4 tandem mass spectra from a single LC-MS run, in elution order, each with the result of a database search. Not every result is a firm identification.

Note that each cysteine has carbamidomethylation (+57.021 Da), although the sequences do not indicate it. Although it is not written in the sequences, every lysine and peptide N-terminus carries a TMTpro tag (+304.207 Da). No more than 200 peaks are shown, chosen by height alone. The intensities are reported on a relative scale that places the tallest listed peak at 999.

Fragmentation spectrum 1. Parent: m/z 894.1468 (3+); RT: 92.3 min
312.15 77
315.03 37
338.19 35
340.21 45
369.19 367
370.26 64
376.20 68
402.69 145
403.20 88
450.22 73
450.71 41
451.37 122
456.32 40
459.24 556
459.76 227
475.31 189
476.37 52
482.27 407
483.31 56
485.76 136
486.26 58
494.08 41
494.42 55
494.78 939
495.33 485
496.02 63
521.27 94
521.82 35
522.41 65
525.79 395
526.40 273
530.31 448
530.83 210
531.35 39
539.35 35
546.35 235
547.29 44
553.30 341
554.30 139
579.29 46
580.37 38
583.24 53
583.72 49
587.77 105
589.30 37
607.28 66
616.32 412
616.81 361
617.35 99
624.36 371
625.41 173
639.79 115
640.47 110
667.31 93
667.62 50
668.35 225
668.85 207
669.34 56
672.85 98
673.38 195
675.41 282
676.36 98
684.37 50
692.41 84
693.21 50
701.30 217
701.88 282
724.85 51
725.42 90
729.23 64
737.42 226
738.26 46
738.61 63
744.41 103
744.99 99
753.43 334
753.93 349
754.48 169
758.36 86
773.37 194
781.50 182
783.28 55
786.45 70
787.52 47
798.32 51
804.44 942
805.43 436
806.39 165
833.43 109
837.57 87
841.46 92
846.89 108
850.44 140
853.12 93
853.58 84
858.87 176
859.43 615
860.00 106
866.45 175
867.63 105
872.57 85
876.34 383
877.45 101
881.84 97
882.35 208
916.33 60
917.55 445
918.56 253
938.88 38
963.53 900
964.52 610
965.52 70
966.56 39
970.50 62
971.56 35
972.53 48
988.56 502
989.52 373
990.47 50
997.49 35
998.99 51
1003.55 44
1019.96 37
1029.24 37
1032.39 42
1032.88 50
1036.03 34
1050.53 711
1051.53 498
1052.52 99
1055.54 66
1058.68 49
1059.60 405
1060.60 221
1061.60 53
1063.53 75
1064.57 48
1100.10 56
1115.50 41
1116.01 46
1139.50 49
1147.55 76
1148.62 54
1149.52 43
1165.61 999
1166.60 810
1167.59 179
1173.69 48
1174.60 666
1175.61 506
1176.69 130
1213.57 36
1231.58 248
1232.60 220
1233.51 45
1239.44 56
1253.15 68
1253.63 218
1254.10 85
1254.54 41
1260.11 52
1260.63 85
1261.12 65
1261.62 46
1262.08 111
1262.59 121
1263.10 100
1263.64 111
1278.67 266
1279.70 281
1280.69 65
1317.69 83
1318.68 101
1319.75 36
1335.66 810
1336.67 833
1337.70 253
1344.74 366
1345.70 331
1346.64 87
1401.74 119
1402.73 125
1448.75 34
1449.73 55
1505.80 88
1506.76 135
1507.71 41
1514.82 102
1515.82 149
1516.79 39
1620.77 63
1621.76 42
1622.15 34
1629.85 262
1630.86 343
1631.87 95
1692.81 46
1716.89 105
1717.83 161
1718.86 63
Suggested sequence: AVAEELAADGLGLDSPELAAIGHR picked at isotope +1
Probability correct: 99%
Competing matches: none found
Modifications: only the fixed ones | Theoretical neutral mass: 2678.4200 Da | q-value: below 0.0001 | Measured neutral mass: 2679.419 Da (M+1 peak)
Peak labels: 312.15 [y2]; 369.19 [y3]; 370.26 [y3 13C]; 376.20 [b1]; 475.31 [b2]; 476.37 [b2 13C]; 482.27 [y4]; 483.31 [y4 13C]; 525.79 [y10++]; 546.35 [b3]; 547.29 [b3 13C]; 553.30 [y5]; 554.30 [y5 13C]; 607.28 [y6-NH3]; 624.36 [y6]; 625.41 [y6 13C]; 639.79 [y12++]; 668.35 [y13++]; 675.41 [b4]; 676.36 [b4 13C]; 692.41 [b12-H2O++]; 701.88 [b12++]; 724.85 [y14++]; 737.42 [y7]; 738.26 [y7 13C]; 753.43 [y15++]; 786.45 [b5-H2O]; 804.44 [b5]; 805.43 [b5 13C]; 846.89 [y17++]; 859.43 [b15++]; 866.45 [y8]; 867.63 [y8 13C]; 917.55 [b6]; 918.56 [b6 13C]; 963.53 [y9]; 964.52 [y9 13C]; 970.50 [b7-H2O]; 971.56 [b7-H2O 13C]; 988.56 [b7]; 989.52 [b7 13C]; 1050.53 [y10]; 1051.53 [y10 13C]; 1059.60 [b8]; 1060.60 [b8 13C]; 1165.61 [y11]; 1166.60 [y11 13C]; 1174.60 [b9]; 1175.61 [b9 13C]; 1231.58 [b10]; 1232.60 [b10 13C]; 1253.63 [b23++]; 1278.67 [y12]; 1317.69 [y13-H2O]; 1318.68 [y13-NH3]; 1319.75 [y13-NH3 13C]; 1335.66 [y13]; 1336.67 [y13 13C]; 1344.74 [b11]; 1345.70 [b11 13C]; 1401.74 [b12]; 1402.73 [b12 13C]; 1448.75 [y14]; 1505.80 [y15]; 1514.82 [b13]; 1620.77 [y16]; 1621.76 [y16 13C]; 1629.85 [b14]; 1716.89 [b15]

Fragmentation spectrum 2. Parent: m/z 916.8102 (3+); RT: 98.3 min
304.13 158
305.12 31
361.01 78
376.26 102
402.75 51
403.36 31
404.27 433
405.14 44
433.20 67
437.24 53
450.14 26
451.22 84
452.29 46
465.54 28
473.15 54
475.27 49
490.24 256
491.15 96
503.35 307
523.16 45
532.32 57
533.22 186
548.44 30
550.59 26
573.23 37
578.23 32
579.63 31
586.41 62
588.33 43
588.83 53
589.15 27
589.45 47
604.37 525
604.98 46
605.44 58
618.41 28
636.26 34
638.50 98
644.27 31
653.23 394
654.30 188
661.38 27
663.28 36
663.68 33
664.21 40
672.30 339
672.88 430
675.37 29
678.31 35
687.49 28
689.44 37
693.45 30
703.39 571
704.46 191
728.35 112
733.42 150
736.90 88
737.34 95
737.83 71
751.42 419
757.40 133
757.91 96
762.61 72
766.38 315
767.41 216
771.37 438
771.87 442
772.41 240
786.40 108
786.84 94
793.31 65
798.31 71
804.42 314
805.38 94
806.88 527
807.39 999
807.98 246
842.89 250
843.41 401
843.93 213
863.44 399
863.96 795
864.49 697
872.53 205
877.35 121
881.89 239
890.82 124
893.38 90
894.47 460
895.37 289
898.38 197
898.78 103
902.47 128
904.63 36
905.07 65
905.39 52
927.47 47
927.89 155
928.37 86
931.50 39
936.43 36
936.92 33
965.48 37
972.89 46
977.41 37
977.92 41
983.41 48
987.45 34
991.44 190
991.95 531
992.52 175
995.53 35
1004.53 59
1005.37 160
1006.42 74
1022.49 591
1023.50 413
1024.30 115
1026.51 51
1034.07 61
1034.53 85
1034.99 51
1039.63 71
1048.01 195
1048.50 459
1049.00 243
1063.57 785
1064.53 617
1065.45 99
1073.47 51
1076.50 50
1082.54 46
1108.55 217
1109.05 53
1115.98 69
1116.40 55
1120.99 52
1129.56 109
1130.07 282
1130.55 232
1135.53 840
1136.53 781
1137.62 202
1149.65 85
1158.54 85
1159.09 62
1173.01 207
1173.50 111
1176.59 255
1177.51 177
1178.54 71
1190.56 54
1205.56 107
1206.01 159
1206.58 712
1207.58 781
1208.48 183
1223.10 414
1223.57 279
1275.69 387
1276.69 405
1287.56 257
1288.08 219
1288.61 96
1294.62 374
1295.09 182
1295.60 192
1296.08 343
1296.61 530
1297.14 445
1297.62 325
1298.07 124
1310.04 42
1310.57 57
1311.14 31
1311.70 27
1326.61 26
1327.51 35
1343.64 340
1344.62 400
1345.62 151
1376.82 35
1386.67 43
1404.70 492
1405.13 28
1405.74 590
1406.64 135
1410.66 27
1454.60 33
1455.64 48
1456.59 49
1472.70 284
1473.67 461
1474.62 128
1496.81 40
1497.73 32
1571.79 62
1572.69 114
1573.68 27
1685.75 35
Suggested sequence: VEAVTSGDLVEHALQQLYGEER picked at isotope +1
Probability correct: 80%
Competing matches: VEAVTSGDLVEHALQ(deam)QLYGEER, 15%
Measured neutral mass: 2747.409 Da (M+1 peak)
Peak labels (top candidate): 304.13 [y2]; 376.26 [a1]; 404.27 [b1]; 405.14 [b1 13C]; 433.20 [y3]; 473.15 [y4-NH3]; 490.24 [y4]; 491.15 [y4 13C]; 533.22 [b2]; 604.37 [b3]; 636.26 [y5-NH3]; 653.23 [y5]; 654.30 [y5 13C]; 672.30 [y11++]; 703.39 [b4]; 704.46 [b4 13C]; 737.34 [y12++]; 766.38 [y6]; 771.87 [b12++]; 786.84 [y13++]; 804.42 [b5]; 805.38 [b5 13C]; 807.39 [b13++]; 843.41 [y14++]; 863.96 [b14++]; 877.35 [y7-NH3]; 894.47 [y7]; 895.37 [y7 13C]; 927.47 [b15++]; 991.95 [b16++]; 1022.49 [y8]; 1023.50 [y8 13C]; 1048.50 [b17++]; 1063.57 [b8]; 1064.53 [b8 13C]; 1108.55 [y20++]; 1130.07 [b18++]; 1135.53 [y9]; 1158.54 [b9-H2O or b19++]; 1176.59 [b9]; 1177.51 [b9 13C]; 1206.58 [y10]; 1223.10 [b20++]; 1275.69 [b10]; 1343.64 [y11]; 1404.70 [b11]; 1472.70 [y12]; 1571.79 [y13]

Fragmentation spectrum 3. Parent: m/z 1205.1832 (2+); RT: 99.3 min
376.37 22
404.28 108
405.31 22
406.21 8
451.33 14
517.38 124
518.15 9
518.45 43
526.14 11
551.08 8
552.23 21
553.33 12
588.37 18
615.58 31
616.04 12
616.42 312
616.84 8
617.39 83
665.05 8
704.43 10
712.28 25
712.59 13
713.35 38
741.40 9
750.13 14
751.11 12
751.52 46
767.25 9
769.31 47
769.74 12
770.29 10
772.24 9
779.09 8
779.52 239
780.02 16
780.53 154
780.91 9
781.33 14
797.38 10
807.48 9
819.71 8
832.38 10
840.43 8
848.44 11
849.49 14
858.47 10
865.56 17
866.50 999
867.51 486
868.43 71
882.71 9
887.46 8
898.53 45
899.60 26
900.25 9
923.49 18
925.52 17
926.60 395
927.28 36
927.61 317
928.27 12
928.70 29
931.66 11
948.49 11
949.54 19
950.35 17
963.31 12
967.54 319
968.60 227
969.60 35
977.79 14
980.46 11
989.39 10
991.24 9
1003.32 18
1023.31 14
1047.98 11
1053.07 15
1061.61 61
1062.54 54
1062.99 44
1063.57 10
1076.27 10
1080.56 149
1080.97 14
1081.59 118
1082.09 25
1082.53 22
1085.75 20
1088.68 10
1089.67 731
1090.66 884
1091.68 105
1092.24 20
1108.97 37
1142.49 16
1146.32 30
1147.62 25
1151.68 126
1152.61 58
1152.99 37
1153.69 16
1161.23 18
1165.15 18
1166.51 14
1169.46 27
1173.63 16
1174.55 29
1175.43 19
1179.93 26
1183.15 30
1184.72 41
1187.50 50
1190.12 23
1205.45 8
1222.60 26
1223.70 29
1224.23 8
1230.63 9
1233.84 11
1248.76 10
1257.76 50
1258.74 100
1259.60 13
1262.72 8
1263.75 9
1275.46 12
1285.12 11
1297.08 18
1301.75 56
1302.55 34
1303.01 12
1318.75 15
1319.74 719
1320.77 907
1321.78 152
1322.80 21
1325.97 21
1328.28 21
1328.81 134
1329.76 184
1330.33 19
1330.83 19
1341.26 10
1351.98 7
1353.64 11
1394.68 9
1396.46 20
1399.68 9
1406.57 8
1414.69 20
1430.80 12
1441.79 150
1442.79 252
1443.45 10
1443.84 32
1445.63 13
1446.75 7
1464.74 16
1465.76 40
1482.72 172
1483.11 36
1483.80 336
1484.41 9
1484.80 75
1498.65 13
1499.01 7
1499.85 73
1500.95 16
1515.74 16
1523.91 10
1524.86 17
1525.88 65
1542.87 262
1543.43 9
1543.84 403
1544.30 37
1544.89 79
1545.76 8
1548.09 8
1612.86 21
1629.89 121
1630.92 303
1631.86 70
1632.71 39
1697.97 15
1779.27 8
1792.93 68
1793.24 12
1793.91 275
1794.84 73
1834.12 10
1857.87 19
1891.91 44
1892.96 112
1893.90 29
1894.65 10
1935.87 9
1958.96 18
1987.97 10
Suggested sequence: VIVYFYPAALTPGCTK picked at isotope +1
Probability correct: 99%
Competing matches: none found
Modifications: only the fixed ones | Theoretical neutral mass: 2407.3471 Da | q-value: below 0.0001 | Measured neutral mass: 2408.352 Da (M+1 peak)
Peak labels: 376.37 [a1]; 404.28 [b1]; 405.31 [b1 13C]; 517.38 [b2]; 552.23 [y2]; 616.42 [b3]; 712.28 [y3]; 769.31 [y4]; 779.52 [b4]; 866.50 [y5]; 867.51 [y5 13C]; 898.53 [a5]; 926.60 [b5]; 967.54 [y6]; 968.60 [y6 13C]; 1061.61 [a6]; 1080.56 [y7]; 1089.67 [b6]; 1151.68 [y8]; 1152.61 [y8 13C]; 1222.60 [y9]; 1257.76 [b8]; 1301.75 [y10-H2O]; 1319.74 [y10]; 1328.81 [b9]; 1441.79 [b10]; 1465.76 [y11-NH3]; 1482.72 [y11]; 1525.88 [b11-NH3]; 1542.87 [b11]; 1612.86 [y12-NH3]; 1629.89 [y12]; 1792.93 [y13]; 1891.91 [y14]

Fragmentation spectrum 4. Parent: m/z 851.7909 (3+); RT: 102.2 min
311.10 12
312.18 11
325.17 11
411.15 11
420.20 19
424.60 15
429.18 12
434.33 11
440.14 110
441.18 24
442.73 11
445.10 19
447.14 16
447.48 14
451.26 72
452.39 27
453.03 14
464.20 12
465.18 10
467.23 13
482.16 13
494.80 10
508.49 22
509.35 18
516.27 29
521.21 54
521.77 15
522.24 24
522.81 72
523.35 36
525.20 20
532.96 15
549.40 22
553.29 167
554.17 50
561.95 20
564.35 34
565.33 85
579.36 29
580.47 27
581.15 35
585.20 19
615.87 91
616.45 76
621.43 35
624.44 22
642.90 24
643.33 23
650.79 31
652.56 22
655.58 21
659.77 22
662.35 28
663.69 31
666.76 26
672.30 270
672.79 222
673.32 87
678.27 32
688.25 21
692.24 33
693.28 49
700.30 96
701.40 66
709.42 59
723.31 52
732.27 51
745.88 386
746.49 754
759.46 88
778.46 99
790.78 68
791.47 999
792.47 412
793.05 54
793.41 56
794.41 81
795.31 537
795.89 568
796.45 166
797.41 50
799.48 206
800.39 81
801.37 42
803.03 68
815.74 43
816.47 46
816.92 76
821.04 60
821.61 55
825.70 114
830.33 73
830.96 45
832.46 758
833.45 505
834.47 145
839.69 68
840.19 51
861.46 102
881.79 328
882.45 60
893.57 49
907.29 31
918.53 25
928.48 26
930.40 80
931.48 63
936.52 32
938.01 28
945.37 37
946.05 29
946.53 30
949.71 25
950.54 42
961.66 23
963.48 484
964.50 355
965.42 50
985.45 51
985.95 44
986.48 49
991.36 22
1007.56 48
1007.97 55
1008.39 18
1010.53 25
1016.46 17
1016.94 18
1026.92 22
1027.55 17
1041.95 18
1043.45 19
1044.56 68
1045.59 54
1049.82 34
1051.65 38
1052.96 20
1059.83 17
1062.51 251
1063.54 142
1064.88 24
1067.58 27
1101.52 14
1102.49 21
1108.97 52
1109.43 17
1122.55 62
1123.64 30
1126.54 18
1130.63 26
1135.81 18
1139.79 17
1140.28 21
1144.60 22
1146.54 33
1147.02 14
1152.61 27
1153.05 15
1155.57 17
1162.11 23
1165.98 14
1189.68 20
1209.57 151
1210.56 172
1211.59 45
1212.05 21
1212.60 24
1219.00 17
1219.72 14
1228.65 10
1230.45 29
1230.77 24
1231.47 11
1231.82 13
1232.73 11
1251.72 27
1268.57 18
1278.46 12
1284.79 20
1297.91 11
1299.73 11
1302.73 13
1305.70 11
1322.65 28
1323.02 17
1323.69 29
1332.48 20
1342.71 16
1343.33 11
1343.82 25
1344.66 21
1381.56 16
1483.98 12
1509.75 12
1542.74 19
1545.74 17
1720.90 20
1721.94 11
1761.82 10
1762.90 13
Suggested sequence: CNLVPGVGELFVMPTLTTSGR picked at isotope +1
Probability correct: 99%
Competing matches: none found
Modifications: only the fixed ones | Theoretical neutral mass: 2551.3463 Da | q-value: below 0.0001 | Measured neutral mass: 2552.351 Da (M+1 peak)
Peak labels: 521.21 [y5]; 579.36 [b2]; 615.87 [b9++]; 672.30 [b10++]; 745.88 [b11++]; 791.47 [b4]; 792.47 [b4 13C]; 795.89 [b12++]; 832.46 [y8]; 833.45 [y8 13C]; 881.79 [y17++]; 928.48 [b6-NH3]; 963.48 [y9]; 964.50 [y9 13C]; 1062.51 [y10]; 1063.54 [y10 13C]; 1209.57 [y11]; 1230.77 [b9]; 1322.65 [y12]; 1343.82 [b10]; 1344.66 [b10 13C]; 1720.90 [b13]; 1721.94 [b13 13C]

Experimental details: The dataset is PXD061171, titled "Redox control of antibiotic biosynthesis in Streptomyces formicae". The sample was prepared from Streptomyces formicae. Conditions of this sample: material: whole-cell biomass; medium: SFM agar; time: 5 days growth. Digestion protease: trypsin. MS/MS on Orbitrap Eclipse, fragmentation by CID. Low-resolution MS/MS; allow 0.5 m/z on fragment masses.